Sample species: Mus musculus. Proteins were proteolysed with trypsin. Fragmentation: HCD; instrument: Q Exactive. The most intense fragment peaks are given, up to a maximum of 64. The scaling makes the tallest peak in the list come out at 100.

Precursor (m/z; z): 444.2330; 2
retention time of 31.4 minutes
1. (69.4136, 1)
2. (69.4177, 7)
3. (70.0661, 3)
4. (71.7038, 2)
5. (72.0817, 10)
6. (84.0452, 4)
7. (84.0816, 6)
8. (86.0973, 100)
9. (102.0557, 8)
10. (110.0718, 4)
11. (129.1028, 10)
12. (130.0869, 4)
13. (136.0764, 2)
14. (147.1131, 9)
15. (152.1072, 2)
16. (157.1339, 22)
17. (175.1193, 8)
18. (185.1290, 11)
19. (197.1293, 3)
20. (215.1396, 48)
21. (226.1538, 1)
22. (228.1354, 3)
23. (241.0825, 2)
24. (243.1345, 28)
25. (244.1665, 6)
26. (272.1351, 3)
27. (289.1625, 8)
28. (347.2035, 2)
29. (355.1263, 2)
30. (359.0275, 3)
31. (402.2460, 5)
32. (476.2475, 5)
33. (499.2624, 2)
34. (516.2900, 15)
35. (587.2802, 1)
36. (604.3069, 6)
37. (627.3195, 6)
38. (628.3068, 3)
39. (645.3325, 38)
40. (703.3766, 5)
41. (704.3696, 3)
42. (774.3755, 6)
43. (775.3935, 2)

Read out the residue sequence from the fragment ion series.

With m/z 444.2330 and charge 2+, the precursor has a neutral mass of 886.451 Da.

y ladder, starting at 19.018 for water plus a proton, read from the C-terminus:
y1 175.1193: +156.1015 = R
y2 289.1625: +114.0432 = N
y3 402.2460: +113.0835 = L/I
y4 516.2900: +114.0440 = N
y5 645.3325: +129.0425 = E
y6 774.3755: +129.0430 = E
The whole peptide (MH+) lies 113.08 above the last y ion, matching L/I

For the matched peptide, LEENLNR, the calculated mass is 886.451 Da. Telling L from I takes more than these masses.

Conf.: 0.99
Matched peaks:
84.0452 → E-H2O immonium
86.0973 → L/I immonium
102.0557 → E immonium
175.1193 → y1
215.1396 → a2
228.1354 → internal NL
243.1345 → b2
272.1351 → y2-NH3
289.1625 → y2
402.2460 → y3
499.2624 → y4-NH3
516.2900 → y4
627.3195 → y5-H2O
628.3068 → y5-NH3
645.3325 → y5
774.3755 → y6
Probably co-isolated: AIVQEATR (2+), giving b2 185.1290, y3 347.2035, y4 476.2475, y5 604.3069, y6 703.3766